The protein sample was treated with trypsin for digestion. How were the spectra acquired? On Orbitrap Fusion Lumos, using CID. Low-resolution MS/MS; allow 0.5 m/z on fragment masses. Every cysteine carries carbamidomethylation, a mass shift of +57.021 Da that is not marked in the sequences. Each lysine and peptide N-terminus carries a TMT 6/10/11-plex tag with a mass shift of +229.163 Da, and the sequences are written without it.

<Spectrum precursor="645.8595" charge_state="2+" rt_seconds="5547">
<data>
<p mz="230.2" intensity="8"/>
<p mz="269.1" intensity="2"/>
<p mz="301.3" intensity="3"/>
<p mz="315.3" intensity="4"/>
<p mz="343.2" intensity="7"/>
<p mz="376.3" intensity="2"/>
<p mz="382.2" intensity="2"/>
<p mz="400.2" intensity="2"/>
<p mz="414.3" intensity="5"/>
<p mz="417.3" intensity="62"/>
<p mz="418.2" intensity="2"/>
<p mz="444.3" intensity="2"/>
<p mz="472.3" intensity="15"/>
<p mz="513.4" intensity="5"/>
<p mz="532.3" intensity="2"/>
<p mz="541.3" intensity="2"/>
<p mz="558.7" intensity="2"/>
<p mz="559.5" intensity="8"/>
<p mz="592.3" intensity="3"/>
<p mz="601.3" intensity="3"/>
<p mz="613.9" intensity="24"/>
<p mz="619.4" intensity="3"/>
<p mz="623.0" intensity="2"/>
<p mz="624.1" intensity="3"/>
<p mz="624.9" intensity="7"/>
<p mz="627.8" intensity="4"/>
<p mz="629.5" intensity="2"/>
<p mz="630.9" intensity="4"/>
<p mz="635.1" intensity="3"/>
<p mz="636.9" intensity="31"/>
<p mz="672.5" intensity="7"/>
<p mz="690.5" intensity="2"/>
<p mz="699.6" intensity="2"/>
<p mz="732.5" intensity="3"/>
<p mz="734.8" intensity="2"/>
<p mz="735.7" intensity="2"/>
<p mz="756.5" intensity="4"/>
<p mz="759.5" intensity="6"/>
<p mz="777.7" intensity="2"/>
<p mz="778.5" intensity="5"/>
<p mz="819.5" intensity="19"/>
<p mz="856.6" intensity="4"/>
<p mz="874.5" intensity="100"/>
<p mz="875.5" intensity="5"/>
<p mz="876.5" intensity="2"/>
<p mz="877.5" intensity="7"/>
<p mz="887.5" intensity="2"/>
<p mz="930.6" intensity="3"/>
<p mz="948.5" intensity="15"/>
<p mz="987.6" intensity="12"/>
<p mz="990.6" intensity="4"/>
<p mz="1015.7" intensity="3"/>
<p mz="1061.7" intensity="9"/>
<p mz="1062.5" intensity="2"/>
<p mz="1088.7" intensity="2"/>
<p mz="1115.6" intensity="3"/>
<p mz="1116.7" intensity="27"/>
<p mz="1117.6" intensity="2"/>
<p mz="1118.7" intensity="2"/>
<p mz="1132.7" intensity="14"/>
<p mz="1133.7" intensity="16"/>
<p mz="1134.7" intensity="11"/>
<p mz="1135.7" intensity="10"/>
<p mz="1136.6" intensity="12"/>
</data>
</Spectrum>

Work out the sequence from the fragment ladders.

Given a precursor m/z of 645.8595 and a charge of 2+, the neutral mass equals 1289.704 Da.

The y series goes from the C-terminus, and its starting value is water plus a proton (19.018):
y? 417.3: +398.3 = a gap, left open
y? 532.3: +115.0 = D
y? 619.4: +87.1 = S
y? 732.5: +113.1 = L/I
y? 819.5: +87.0 = S
y? 948.5: +129.0 = E
The whole peptide (MH+) lies 342.2 above the last y ion, matching L/I with the terminal +229.16

b series | from N-terminus | start H+ (1.007):
b1 343.2: +342.2 = L/I with the terminal +229.16
b2 472.3: +129.1 = E
b3 559.5: +87.2 = S
b4 672.5: +113.0 = L/I
b5 759.5: +87.0 = S
b6 874.5: +115.0 = D
b7 987.6: +113.1 = L/I
b8 1116.7: +129.1 = E
Beyond the last b ion, up to the whole peptide (MH+, less water): 156.0 = R

The matched peptide reads LESLSDLER and has a calculated mass of 1289.703 Da. These steps cannot tell L from I.

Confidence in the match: 99%
Fragment annotation:
315.3	a1
343.2	b1
400.2	y3-NH3
417.3	y3
418.2	y3 isotope
444.3	a2
472.3	b2
532.3	y4
559.5	b3
601.3	y5-H2O
619.4	y5
636.9	precursor-H2O^2
672.5	b4
732.5	y6
759.5	b5
819.5	y7
856.6	b6-H2O
874.5	b6
875.5	b6 isotope
930.6	y8-H2O
948.5	y8
987.6	b7
1088.7	a8
1116.7	b8
1117.6	b8 isotope